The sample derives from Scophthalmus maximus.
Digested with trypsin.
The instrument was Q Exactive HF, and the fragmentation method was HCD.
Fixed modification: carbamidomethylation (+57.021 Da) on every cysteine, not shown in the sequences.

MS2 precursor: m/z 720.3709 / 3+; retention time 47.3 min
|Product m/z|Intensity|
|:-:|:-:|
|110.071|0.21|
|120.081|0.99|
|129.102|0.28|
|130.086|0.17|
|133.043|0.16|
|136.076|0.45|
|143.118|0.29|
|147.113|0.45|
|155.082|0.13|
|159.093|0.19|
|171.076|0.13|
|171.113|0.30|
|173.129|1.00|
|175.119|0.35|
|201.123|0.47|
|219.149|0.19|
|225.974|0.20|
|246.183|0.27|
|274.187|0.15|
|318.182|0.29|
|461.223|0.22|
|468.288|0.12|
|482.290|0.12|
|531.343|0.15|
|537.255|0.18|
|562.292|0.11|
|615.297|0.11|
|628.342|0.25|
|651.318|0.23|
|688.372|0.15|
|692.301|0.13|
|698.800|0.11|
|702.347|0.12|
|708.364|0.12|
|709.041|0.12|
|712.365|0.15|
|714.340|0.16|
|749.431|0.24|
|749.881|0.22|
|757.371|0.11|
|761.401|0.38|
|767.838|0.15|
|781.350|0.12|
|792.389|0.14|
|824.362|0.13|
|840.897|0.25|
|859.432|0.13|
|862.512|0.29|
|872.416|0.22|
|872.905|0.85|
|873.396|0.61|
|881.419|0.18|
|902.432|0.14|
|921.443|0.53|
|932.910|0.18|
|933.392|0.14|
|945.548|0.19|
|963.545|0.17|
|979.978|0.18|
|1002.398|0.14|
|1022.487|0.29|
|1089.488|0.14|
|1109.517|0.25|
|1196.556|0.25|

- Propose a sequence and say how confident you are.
  SILQHLGLTSSTCDDSVVVK
Conf.: very strong
Alternative assignments: -

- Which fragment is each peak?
  y1: 147.113
y2: 246.183
y3^2: 173.129
y5: 531.343
y7: 761.401
y8: 921.443
y8^2: 461.223
y9: 1022.487
y10: 1109.517
y11: 1196.556
y16^2: 859.432
y18^2: 979.978
b2: 201.123
b7: 749.431
b8: 862.512
b9: 963.545
b9^2: 482.290
b14^2: 757.371
y1-H2O: 129.102
y1-NH3: 130.086
b5-NH3: 562.292
b9-H2O: 945.548
H immonium: 110.071
C(cam) immonium: 133.043

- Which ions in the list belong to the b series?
  b2, b7, b8, b9 and b14.